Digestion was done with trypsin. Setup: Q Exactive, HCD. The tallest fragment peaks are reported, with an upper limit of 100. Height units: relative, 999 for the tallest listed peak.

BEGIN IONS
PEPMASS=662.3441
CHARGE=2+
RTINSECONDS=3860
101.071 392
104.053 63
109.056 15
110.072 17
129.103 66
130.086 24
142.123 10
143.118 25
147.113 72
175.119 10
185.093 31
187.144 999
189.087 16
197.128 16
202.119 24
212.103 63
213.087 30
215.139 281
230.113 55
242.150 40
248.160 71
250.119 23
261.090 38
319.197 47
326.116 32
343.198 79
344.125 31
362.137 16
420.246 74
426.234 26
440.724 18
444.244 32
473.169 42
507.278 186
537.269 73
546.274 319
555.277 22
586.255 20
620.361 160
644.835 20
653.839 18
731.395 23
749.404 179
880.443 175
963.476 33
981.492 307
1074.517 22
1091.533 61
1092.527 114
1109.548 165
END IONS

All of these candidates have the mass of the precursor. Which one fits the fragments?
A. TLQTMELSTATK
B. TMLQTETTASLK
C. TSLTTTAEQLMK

TLQTMELSTATK, candidate A. b and y ions that find a matching peak: 15 for A, 3 for B and 2 for C.

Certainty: 0.99
Identified fragments: 101.07 is imm. Q; 104.05 is imm. M; 129.10 is y1-H2O+; 130.09 is y1-NH3+; 147.11 is y1+; 187.14 is a2+; 189.09 is int ST; 197.13 is b2-H2O+; 202.12 is int QT-CO; 212.10 is int QT-H2O; 215.14 is b2+; 230.11 is int QT; 242.15 is int LQ; 248.16 is y2+; 261.09 is int ME; 319.20 is y3+; 343.20 is b3+; 344.13 is int TME-H2O; 362.14 is int TME; 420.25 is y4+; 426.23 is b4-H2O+; 440.72 is y8++; 444.24 is b4+; 507.28 is y5+; 546.27 is y10-H2O++; 555.28 is y10++; 620.36 is y6+; 731.40 is y7-H2O+; 749.40 is y7+; 880.44 is y8+; 963.48 is y9-H2O+; 981.49 is y9+; 1091.53 is y10-H2O+; 1092.53 is y10-NH3+; 1109.55 is y10+